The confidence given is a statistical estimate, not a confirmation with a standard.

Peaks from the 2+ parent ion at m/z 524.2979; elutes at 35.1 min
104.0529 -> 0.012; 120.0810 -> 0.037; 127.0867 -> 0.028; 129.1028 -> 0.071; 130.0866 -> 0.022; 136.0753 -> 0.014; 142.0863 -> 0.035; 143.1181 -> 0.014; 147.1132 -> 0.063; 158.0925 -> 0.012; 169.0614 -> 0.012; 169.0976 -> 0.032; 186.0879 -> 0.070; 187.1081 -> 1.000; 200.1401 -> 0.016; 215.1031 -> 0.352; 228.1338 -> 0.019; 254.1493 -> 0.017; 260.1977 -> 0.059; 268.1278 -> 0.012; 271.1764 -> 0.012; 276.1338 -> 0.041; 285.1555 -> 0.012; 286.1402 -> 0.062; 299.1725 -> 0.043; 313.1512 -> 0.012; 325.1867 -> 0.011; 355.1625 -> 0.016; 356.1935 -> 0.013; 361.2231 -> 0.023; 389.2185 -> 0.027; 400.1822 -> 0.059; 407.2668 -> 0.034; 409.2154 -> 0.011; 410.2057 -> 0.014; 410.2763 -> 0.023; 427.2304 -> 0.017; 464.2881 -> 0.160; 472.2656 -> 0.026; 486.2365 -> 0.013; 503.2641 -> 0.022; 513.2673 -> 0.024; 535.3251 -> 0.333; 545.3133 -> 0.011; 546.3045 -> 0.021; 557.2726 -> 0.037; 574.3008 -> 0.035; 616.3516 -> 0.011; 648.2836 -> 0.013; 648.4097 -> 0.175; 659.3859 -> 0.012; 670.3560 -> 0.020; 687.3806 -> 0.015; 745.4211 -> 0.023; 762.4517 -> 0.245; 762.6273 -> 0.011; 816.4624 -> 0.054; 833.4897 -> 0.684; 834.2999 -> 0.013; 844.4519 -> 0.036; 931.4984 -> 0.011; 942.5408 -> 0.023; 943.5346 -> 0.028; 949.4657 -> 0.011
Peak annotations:
120.08,immonium F
129.10,y1-H2O
130.09,y1-NH3
147.11,y1
158.09,int. AN-CO
186.09,int. AN
187.11,a2
200.14,int. NI-CO
215.10,b2
228.13,int. NI
260.20,y2
268.13,b3-H2O
276.13,int. AGF
285.16,int. VAN
286.14,b3
299.17,int. ANI
356.19,int. NIAG
389.22,int. IAGF
400.18,b4
407.27,y3
464.29,y4
513.27,b5
535.33,y5
648.41,y6
745.42,y7-NH3
762.45,y7
816.46,y8-NH3
833.49,y8
Peptide call: DVANIAGFLK
Posterior probability: 0.99
Runners-up: -
Mods: none; Precursor mass error: +5.0 ppm; Matched intensity: 85%; Backbone bonds with an ion: 8 of 9; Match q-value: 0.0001; Neutral mass: 1046.581 Da

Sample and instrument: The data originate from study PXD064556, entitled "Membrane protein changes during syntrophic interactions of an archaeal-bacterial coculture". Species in the dataset: Nitratidesulfovibrio vulgaris str. Hildenborough and Methanococcus maripaludis S2. Sample conditions: treatment: monoculture; material: whole cells; medium: CCMA medium, anaerobic, 37 °C; time: stationary phase. The protease here was trypsin. Which instrument and fragmentation? Orbitrap Exploris 480 and HCD.